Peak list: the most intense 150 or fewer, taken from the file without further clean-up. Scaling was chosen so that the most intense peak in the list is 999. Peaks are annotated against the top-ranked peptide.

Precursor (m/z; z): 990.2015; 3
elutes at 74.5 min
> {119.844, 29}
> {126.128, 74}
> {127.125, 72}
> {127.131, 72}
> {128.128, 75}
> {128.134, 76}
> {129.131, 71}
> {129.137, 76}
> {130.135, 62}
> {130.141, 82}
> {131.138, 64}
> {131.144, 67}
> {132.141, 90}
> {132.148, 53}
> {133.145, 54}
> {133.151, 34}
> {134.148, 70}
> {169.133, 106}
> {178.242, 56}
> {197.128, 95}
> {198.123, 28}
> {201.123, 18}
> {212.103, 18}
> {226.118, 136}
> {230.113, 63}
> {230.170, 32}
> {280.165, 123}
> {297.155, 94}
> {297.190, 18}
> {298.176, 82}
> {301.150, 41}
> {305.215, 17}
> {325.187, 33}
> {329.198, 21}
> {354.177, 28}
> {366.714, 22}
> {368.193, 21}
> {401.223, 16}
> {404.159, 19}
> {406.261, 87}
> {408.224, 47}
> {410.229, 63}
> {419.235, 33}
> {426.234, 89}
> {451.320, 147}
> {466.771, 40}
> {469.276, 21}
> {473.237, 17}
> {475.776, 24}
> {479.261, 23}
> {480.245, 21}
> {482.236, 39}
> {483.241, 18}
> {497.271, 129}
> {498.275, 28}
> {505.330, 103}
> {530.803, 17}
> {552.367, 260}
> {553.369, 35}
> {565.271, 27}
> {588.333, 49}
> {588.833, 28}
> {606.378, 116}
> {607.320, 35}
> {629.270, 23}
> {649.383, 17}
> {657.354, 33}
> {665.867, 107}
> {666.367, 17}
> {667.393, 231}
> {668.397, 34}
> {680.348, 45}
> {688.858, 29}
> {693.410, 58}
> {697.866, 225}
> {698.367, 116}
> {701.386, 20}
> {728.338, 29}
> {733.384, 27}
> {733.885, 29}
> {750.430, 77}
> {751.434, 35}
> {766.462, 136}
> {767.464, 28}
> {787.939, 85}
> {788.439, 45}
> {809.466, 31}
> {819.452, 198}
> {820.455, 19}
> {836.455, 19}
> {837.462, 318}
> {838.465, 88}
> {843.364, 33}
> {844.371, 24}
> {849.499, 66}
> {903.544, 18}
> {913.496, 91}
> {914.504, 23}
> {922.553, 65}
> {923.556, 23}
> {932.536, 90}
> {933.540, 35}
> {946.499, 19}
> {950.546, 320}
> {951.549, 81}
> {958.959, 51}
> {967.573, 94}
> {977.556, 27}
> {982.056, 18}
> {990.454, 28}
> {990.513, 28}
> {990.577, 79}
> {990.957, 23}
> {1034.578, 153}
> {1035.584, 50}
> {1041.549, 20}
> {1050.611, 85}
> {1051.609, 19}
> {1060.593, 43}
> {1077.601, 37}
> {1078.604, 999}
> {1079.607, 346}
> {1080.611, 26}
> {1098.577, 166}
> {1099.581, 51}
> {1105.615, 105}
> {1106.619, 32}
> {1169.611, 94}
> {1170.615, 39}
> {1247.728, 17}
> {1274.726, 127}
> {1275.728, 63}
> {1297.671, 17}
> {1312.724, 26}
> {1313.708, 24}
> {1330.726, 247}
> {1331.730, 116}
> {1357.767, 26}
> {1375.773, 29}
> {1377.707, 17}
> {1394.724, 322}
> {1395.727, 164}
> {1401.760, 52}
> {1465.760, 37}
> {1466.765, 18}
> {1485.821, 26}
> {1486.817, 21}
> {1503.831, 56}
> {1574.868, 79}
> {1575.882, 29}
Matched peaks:
451.32	y1
552.37	y2
667.39	y3
766.46	y4
913.50	y5
1041.55	y6
1098.58	y7
1169.61	y8
1297.67	y9
1394.72	y10
697.87	y10^2
1465.76	y11
733.38	y11^2
406.26	b1
505.33	b2
606.38	b3
693.41	b4
750.43	b5
837.46	b6
950.55	b7
1078.60	b8
1274.73	b10
1375.77	b11
1503.83	b12
1574.87	b13
649.38	y3-H2O
849.50	y5-CH4SO
977.56	y6-CH4SO
1034.58	y7-CH4SO
1105.62	y8-CH4SO
1330.73	y10-CH4SO
1377.71	y10-NH3
665.87	y10-CH4SO^2
688.86	y10-H2O^2
1401.76	y11-CH4SO
701.39	y11-CH4SO^2
819.45	b6-H2O
932.54	b7-H2O
1060.59	b8-H2O
1357.77	b11-H2O
1485.82	b12-H2O
809.47	a6
922.55	a7
1050.61	a8
169.13	int(PV-CO)
197.13	int(PV)
198.12	int(QP-CO)
201.12	int(VT)
212.10	int(TQ-H2O)
226.12	int(QP)
230.11	int(TQ)
280.17	int(PVT-H2O)
297.16	int(QAP)
298.18	int(PVT)
301.15	int(TQA)
325.19	int(QPV)
354.18	int(PQAG)
368.19	int(APQA)
404.16	int(AGQM[+15.9949])
426.23	int(SIQP)
482.24	int(PQAGQ)
497.27	int(PVTQA)
629.27	int(PQAGQM[+15.9949])
305.22	intact tag
126.13	reporter ion
127.13	reporter ion
127.13	reporter ion
128.13	reporter ion
128.13	reporter ion
129.13	reporter ion
129.14	reporter ion
130.14	reporter ion
130.14	reporter ion
131.14	reporter ion
131.14	reporter ion
132.14	reporter ion
132.15	reporter ion
133.15	reporter ion
133.15	reporter ion
134.15	reporter ion
483.24	int(PQAGQ) 13C
498.28	int(PVTQA) 13C
553.37	y2 13C
666.37	y10-CH4SO^2 13C
668.40	y3 13C
698.37	y10^2 13C
733.89	y11^2 13C
751.43	b5 13C
767.46	y4 13C
820.46	b6-H2O 13C
838.47	b6 13C
914.50	y5 13C
923.56	a7 13C
933.54	b7-H2O 13C
951.55	b7 13C
1035.58	y7-CH4SO 13C
1051.61	a8 13C
1079.61	b8 13C
1080.61	b8 13C2
1099.58	y7 13C
1106.62	y8-CH4SO 13C
1170.62	y8 13C
1275.73	b10 13C
1331.73	y10-CH4SO 13C
1395.73	y10 13C
1466.77	y11 13C
1486.82	b12-H2O 13C
1575.88	b13 13C
Peptide candidates:
#1 [+304.2071]-TVTSGSIQPVTQAPQAGQM[+15.9949]VDTK[+304.2071] (99%)
Mods: a TMTpro tag on the N-terminus, oxidation on M19 and a TMTpro tag on K23
Elemental formula: C114[13C]14H216N30[15N]4O43S
Theoretical neutral mass: 2967.5832 Da
Mass error: -0.2 ppm
Share of listed intensity explained: 87%
Bonds covered: 21 of 22
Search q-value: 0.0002
From protein: Rab11 family-interacting protein 5 (RAB11FIP5, Q9BXF6)
Measured neutral mass: 2967.583 Da

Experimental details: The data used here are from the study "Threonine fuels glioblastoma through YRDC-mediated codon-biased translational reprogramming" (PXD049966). In terms of species, the sample is from Homo sapiens. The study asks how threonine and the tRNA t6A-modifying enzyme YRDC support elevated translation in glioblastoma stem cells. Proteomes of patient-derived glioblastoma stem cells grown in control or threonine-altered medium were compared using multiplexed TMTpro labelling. The sample: strain: GSC456; material: glioblastoma stem cells; health: glioblastoma; fraction: 04. Proteolysis was carried out with trypsin. MS instrument: Orbitrap Fusion Lumos | fragmentation: HCD.